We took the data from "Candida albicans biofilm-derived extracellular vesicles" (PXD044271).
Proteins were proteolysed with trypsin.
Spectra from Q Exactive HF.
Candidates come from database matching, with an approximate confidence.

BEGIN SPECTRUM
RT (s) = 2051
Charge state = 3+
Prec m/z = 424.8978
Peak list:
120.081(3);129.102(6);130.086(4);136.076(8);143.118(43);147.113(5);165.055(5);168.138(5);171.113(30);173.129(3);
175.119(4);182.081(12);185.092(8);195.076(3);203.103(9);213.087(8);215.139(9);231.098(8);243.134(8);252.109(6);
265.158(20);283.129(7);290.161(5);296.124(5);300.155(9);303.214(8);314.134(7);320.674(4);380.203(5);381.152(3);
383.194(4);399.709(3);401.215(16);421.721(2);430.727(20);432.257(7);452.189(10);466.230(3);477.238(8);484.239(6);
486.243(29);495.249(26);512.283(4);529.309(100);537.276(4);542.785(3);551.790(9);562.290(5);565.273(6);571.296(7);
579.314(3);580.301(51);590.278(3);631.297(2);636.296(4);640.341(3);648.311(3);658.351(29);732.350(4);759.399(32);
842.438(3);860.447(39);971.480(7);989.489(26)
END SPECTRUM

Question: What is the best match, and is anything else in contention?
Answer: LGIETTEPERK
Est. probability: 99%
Alternatives: none found

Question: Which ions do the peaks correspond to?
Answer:
529.309 → y(4)+
580.301 → y(10)++
143.118 → a(2)+
860.447 → y(7)+
759.399 → y(6)+
171.113 → b(2)+
658.351 → y(5)+
486.243 → y(8)-H2O++
989.489 → y(8)+
495.249 → y(8)++
430.727 → y(7)++
265.158 → y(4)++
551.790 → y(9)++
300.155 → internal-GIE
203.103 → internal-TT
215.139 → internal-IE-CO
243.134 → internal-IE
231.098 → internal-ET
303.214 → y(2)+
213.087 → internal-ET-H2O
185.092 → internal-TT-H2O
571.296 → y(10)-H2O++
971.480 → y(8)-H2O+
432.257 → y(3)+
129.102 → y(1)-H2O+
380.203 → y(6)++
147.113 → y(1)+
320.674 → y(5)-H2O++
512.283 → y(4)-NH3+
130.086 → y(1)-NH3+
842.438 → y(7)-H2O+
640.341 → y(5)-H2O+
542.785 → y(9)-H2O++
421.721 → y(7)-H2O++

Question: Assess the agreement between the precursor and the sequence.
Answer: Calculated m/z: 424.8980; error: -0.4 ppm.

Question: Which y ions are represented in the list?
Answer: y1, y2, y3, y4, y5, y6, y7, y8, y9 and y10.

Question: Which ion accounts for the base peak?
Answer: Ion y(4)+ is the peak at m/z 529.309: the last 4 residues (PERK), charge 1+.